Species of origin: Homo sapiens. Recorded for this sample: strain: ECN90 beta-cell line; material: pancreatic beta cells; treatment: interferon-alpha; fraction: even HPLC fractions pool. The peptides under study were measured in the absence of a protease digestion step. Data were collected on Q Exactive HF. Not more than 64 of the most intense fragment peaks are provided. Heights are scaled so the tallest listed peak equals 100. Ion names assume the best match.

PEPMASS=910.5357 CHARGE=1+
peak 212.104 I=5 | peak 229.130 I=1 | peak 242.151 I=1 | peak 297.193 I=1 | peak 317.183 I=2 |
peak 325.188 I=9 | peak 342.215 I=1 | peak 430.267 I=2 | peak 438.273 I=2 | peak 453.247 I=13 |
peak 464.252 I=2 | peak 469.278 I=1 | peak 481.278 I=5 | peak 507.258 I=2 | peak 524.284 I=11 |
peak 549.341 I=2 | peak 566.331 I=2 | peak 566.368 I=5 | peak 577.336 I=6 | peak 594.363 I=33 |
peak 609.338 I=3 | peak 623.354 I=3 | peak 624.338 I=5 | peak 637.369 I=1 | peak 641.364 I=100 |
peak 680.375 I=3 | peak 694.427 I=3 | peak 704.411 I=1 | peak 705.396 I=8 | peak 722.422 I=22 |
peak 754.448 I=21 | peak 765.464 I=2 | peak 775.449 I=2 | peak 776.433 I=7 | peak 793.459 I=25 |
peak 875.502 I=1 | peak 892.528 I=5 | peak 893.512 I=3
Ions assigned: 212.104: int. PN, 242.151: int. IQ, 317.183: y(3), 325.188: int. LPN, 430.267: y(4), 438.273: int. LPNI, 453.247: int. PNIQ, 464.252: b(5)-17, 481.278: b(5), 524.284: int. PNIQA, 566.368: a(6), 577.336: b(6)-17, 594.363: b(6), 624.338: y(6)-17, 641.364: y(6), 694.427: a(7), 704.411: b(7)-18, 705.396: b(7)-17, 722.422: b(7), 754.448: y(7), 765.464: a(8), 775.449: b(8)-18, 776.433: b(8)-17, 793.459: b(8), 892.528: p-18, 893.512: p-17
Sequence: GVLPNIQAV
Probability correct: 99%
Not ruled out: none close
Modifications: none
Calculated mass: 909.5284 Da
Precursor mass error: +0.1 ppm
Intensity explained: 93%
Observed mass: 909.528 Da
Order taken from the database: G1-V2, P4-N5